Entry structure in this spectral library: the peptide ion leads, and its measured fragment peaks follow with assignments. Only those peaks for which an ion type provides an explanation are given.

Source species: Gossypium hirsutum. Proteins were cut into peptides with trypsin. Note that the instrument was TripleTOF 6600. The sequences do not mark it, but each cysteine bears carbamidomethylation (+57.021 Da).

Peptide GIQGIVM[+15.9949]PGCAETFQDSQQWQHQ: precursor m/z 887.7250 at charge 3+
120.08[6] [imm F]
171.11[8] [b2]
271.18[4] [a3]
284.14[13] [y2]
299.17[18] [b3]
339.16[4] [b4-NH3]
356.20[12] [b4]
469.27[17] [b5]
568.35[14] [b6]
583.74[6] [y9-H2O++]
598.27[35] [y4]
709.31[5] [y5-NH3]
715.38[57] [b7]
726.33[13] [y5]
854.37[5] [y6]
941.43[26] [y7]
973.90[7] [y16++]
1038.42[4] [y17-H2O++]
1047.43[13] [y17++]
1100.53[8] [b11]
1167.48[21] [y9-NH3]
1229.56[10] [b12]
1312.59[11] [b13-H2O]
1331.57[21] [y10]
1928.79[38] [y16-H2O]
1946.78[100] [y16]
2175.92[12] [y18-NH3]
Probability correct: 99%

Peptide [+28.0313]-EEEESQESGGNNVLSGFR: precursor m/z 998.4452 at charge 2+
269.11[9] [b2-H2O]
287.13[9] [b2]
345.14[4] [int ESQ]
379.21[17] [y3]
398.16[23] [b3-H2O]
416.17[11] [b3]
466.24[50] [y4]
527.20[8] [b4-H2O]
545.22[4] [b4]
579.32[34] [y5]
614.24[6] [b5-H2O]
632.24[8] [b5]
717.83[4] [y14-NH3++]
792.44[18] [y7]
855.40[4] [y16++]
871.34[18] [b7-H2O]
889.35[18] [b7]
906.49[9] [y8]
958.34[7] [b8-H2O]
963.50[14] [y9]
1020.51[57] [y10]
1089.54[5] [y11-H2O]
1107.55[100] [y11]
1218.59[8] [y12-H2O]
1236.60[69] [y12]
1301.46[2] [b12-NH3]
1318.53[5] [b12]
1346.65[10] [y13-H2O]
1347.62[8] [y13-NH3]
1364.64[37] [y13]
1417.57[10] [b13]
1451.71[46] [y14]
Probability correct: 90%

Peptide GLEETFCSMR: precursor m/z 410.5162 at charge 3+
120.08[100] [imm F]
133.04[18] [imm C(cam)]
143.12[53] [a2]
171.11[35] [b2]
175.12[7] [y1]
197.10[3] [y3++]
231.10[5] [int ET]
277.11[11] [y4++]
300.15[4] [b3]
306.15[4] [y2]
342.14[2] [y5-NH3++]
393.19[65] [y3]
404.51[7] [prec-H2O+++]
429.20[4] [b4]
512.23[10] [b5-H2O]
530.22[22] [y8++]
530.24[30] [b5]
536.20[4] [y4-NH3]
553.22[68] [y4]
649.32[6] [a6]
659.31[9] [b6-H2O]
677.32[5] [b6]
700.29[2] [y5]
801.34[9] [y6]
837.36[6] [b7]
1041.42[6] [y8-H2O]
1059.42[13] [y8]
Probability correct: 99%

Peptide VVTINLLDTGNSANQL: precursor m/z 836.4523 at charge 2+
242.15[44] [y2-H2O]
300.20[40] [b3]
395.27[26] [b4-H2O]
527.32[48] [b5]
532.27[21] [y5]
640.40[100] [b6]
686.30[17] [y7-NH3]
703.34[17] [y7]
735.48[64] [b7-H2O]
753.50[39] [b7]
827.93[13] [prec-NH3++]
868.53[42] [b8]
919.41[64] [y9]
969.54[19] [b9]
1014.49[19] [y10-H2O]
1015.47[62] [y10-NH3]
1032.50[19] [y10]
1128.55[19] [y11-NH3]
1145.59[32] [y11]
1259.64[33] [y12]
1280.68[22] [b13-H2O]
Probability correct: 99%

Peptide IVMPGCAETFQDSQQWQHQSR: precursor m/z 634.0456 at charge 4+
104.05[8] [imm M]
120.08[38] [imm F]
213.16[40] [b2]
262.15[12] [y2]
344.20[29] [b3]
390.21[13] [y3]
441.25[9] [b4]
527.27[35] [y4]
592.77[12] [y9++]
655.33[23] [y5]
658.31[13] [b6]
705.32[22] [y11-H2O++]
729.34[24] [b7]
730.65[38] [y18+++]
841.42[20] [y6]
894.39[22] [y14-NH3++]
941.42[20] [b9-H2O]
959.43[24] [b9]
1299.59[91] [y10]
1427.64[68] [y11]
1574.70[67] [y12]
1657.77[24] [y13-H2O]
2035.85[11] [y16]
2320.95[100] [y19]
Probability correct: 90%